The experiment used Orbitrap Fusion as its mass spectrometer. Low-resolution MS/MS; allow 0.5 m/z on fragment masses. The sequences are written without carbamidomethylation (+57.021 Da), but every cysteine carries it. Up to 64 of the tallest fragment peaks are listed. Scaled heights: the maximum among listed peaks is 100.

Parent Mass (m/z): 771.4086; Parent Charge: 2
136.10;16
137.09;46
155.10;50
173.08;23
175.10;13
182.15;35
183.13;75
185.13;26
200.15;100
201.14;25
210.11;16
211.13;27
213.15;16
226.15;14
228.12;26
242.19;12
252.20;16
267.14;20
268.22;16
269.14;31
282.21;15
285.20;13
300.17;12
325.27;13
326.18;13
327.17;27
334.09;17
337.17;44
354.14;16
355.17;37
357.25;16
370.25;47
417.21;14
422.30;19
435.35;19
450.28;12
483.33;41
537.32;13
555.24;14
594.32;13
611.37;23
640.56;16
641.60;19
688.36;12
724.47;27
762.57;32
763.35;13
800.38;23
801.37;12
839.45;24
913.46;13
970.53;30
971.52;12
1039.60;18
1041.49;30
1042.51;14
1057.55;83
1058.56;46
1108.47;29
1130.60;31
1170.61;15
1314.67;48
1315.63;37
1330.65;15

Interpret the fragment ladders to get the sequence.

Converting the precursor at m/z 771.4086 (2+) to neutral mass gives 1540.803 Da.

Take water plus a proton (19.018) as the start and read the y series from the C-terminus:
y 155.10: +136.08 = an unresolved gap
y 269.14: +114.04 = N
y 370.25: +101.11 = T
y 483.33: +113.08 = L/I
y 611.37: +128.04 = K/Q
y 724.47: +113.10 = L/I
y 839.45: +114.98 = D
y 970.53: +131.08 = M
y 1057.55: +87.02 = S
y 1170.61: +113.06 = L/I
y 1314.67: +144.06 = a mass that would fit G + S
Last y ion to MH+: 227.14 = a mass that would fit A + R, or K/Q + V, or L/I + N

The b series is read from the N-terminus and starts from a proton (1.007):
b2 228.12: +227.11 = a mass that would fit A + R, or K/Q + V, or L/I + N
b3 285.20: +57.08 = G

The complement of y 1170.61 lies 87.01 from b 285.20: S

Partial sequence: [227.11]GSLSMDL(K/Q)LTN[136.08]. Mass does not tell L from I, so L stands for either.

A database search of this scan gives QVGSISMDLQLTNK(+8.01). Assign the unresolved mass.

Gap 227.11 -> QV (227.127)
Gap 136.08 -> K(+8.01) (136.109)
Total: 1540.801 Da calculated, 1540.803 Da from the precursor.

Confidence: 99%
Annotation:
200.15 a2
1057.55 y9
155.10 y1
1314.67 y12
370.25 y3
1058.56 y9 M+1
137.09 y1-H2O
483.33 y4
1315.63 y12 M+1
355.17 b4-NH3
762.57 precursor-H2O^2
269.14 y2
970.53 y8
1041.49 b10-H2O
211.13 b2-NH3
724.47 y6
228.12 b2
839.45 y7
611.37 y5
800.38 b8-H2O
267.14 b3-H2O
210.11 b2-H2O
354.14 b4-H2O
252.20 y2-NH3
1170.61 y10
555.24 b6-NH3
913.46 b9-H2O
285.20 b3
594.32 y5-NH3
971.52 y8 M+1